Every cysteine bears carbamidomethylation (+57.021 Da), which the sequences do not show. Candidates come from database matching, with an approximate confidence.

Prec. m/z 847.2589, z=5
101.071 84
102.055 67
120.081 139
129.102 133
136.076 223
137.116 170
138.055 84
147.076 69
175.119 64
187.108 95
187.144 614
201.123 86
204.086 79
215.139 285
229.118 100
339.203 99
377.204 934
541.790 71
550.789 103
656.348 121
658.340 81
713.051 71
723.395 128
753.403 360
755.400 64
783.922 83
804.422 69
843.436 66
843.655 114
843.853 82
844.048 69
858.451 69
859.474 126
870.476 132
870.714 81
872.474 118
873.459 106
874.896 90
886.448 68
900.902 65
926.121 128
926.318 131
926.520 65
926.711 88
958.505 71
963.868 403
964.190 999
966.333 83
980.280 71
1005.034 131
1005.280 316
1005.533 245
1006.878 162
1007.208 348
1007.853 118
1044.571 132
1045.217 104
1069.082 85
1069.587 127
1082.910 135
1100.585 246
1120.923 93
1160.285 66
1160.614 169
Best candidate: TLTGKEIEIDIEPTDKVERIKERVEEKEGIPPQQQR via the M+1 peak
Confidence: 90%
Alternatives: none found
Mods: none; Molecular formula: C182H308N52O63; Bond coverage: 11 of 35; Source protein: Ubiquitin-like protein NEDD8 (NEDD8, Q15843); Location: 7-42
Ion assignments: [(101.071, "Imm-Q"), (102.055, "Imm-E"), (175.119, "y1"), (187.144, "a2"), (201.123, "internal ID-CO"), (215.139, "b2"), (229.118, "internal ID"), (377.204, "y6++"), (541.790, "b10-H2O++"), (550.789, "b10++"), (656.348, "y5"), (723.395, "b19+++"), (753.403, "y6"), (843.655, "prec-NH3^5"), (843.853, "prec-NH3^5 M+1"), (844.048, "prec-NH3^5 M+2"), (859.474, "y21+++"), (872.474, "b8"), (963.868, "y24+++"), (1006.878, "y25+++"), (1007.208, "y25+++ M+1"), (1044.571, "y26+++"), (1082.910, "y27+++"), (1100.585, "b10"), (1160.285, "b30+++"), (1160.614, "b30+++ M+1")]

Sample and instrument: The analysed material came from Homo sapiens. Sample details: strain: MCF-7; material: cell lysate; method: SILAC, Q Exactive; silac pair: MCF-7 vs MCF-7 control. The digestion used trypsin. Fragmented using HCD.